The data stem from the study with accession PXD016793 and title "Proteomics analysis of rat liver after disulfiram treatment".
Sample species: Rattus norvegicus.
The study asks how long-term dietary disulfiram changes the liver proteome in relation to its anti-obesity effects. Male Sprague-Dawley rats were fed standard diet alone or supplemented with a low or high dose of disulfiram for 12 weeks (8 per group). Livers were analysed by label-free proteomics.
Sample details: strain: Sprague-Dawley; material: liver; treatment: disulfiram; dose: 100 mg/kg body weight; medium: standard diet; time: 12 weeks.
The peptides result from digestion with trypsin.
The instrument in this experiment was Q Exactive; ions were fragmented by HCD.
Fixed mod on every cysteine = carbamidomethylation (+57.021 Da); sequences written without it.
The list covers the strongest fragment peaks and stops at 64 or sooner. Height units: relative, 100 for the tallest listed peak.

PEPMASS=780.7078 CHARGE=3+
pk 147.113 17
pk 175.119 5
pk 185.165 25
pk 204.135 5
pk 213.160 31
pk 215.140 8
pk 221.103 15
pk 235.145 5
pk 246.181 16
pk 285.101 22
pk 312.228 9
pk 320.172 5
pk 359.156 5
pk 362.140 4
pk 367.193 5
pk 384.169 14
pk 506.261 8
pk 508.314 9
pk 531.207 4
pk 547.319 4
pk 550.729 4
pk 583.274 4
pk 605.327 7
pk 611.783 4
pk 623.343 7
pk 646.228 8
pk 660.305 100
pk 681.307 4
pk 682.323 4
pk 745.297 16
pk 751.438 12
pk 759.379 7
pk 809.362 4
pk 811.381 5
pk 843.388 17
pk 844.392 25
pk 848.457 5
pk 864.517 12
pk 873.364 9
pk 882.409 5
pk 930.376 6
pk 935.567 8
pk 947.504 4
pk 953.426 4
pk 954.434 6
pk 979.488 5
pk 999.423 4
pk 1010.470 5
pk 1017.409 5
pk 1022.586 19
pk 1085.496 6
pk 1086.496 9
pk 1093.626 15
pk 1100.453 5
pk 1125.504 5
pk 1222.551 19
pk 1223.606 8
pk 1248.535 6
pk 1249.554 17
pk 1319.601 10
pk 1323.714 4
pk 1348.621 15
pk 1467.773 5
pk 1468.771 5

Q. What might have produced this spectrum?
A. M(+15.99)HVM(+15.99)DVQGSTEASAIKDYVVK (confidence 90%)

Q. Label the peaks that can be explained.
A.
m/z 147.113: y1
m/z 221.103: b2-CH4SO
m/z 246.181: y2
m/z 285.101: b2
m/z 320.172: b3-CH4SO
m/z 359.156: internal EASA
m/z 362.140: internal VM(+15.99)D
m/z 384.169: b3
m/z 506.261: internal KDYV
m/z 508.314: y4
m/z 531.207: b4
m/z 547.319: y10 2+
m/z 550.729: b10-H2O 2+
m/z 605.327: y5-H2O
m/z 623.343: y5
m/z 646.228: b5
m/z 745.297: b6
m/z 751.438: y6
m/z 759.379: prec-CH4SO 3+
m/z 809.362: b7-CH4SO
m/z 864.517: y7
m/z 873.364: b7
m/z 930.376: b8
m/z 935.567: y8
m/z 1017.409: b9
m/z 1022.586: y9
m/z 1093.626: y10
m/z 1100.453: b10-H2O
m/z 1323.714: y12
m/z 1467.773: y14
m/z 1468.771: y14 isotope

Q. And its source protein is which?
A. Protein disulfide-isomerase A4 (Pdia4, P38659), residues 369 to 389.

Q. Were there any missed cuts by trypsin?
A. 1 in total, after K16.